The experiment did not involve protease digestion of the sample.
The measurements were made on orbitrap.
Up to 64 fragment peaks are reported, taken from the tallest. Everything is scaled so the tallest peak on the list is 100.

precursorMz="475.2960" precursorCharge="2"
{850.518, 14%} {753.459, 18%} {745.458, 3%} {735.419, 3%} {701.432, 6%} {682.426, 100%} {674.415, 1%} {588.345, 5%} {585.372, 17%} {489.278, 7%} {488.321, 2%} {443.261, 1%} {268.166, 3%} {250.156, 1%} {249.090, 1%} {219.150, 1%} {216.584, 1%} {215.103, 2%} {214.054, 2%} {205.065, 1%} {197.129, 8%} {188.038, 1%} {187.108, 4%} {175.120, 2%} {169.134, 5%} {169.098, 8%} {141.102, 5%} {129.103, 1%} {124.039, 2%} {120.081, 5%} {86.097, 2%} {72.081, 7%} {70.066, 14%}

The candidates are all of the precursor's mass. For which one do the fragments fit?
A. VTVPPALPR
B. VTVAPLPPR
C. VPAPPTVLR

Option C.

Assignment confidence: 99%
Fragment ions: imm. P 70.066, imm. V 72.081, imm. L/I 86.097, PA-CO internal 141.102, PA internal 169.098, a2 169.134, y1 175.120, b2 197.129, b3-H2O 250.156, b3 268.166, y4 488.321, y5 585.372, y6 682.426, y7 753.459, y8 850.518